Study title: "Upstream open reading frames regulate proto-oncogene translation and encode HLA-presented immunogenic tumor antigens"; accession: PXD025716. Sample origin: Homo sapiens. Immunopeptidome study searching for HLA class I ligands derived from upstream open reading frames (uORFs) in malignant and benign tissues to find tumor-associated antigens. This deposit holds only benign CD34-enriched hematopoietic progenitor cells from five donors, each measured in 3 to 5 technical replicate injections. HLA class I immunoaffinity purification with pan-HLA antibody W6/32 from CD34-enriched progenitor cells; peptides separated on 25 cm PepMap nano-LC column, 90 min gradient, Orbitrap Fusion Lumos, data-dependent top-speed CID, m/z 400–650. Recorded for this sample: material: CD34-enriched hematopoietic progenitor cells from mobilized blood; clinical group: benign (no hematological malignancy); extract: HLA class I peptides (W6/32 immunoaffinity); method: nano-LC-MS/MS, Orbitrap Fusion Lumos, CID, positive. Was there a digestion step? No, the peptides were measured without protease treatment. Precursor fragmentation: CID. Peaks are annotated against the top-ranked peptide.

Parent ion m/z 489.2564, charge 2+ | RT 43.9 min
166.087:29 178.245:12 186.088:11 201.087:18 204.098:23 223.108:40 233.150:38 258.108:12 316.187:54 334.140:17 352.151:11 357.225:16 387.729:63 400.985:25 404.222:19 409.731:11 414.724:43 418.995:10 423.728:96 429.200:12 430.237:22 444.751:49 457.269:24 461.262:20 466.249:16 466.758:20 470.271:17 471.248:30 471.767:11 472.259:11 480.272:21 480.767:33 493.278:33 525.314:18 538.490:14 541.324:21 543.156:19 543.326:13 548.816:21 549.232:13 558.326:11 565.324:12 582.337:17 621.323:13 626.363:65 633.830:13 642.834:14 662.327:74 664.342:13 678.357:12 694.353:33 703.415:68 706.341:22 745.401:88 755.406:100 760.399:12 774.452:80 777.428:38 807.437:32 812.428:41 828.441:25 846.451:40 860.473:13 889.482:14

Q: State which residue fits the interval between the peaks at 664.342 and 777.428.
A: Subtraction gives 113.086, which matches the residue mass of leucine or isoleucine (L/I) (113.084).

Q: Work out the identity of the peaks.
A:
  755.406 b7+
  626.363 b6+
  812.428 b8+
  223.108 y2+
  777.428 y7+
  166.087 y1+
  201.087 b2+
  470.271 b4+
  334.140 y3-H2O+
  664.342 y6+
  760.399 y7-NH3+
  352.151 y3+

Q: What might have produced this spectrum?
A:
1) AELRGVEGF: 99%

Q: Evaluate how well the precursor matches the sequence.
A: With a calculated m/z of 489.2562, the error comes to +0.5 ppm.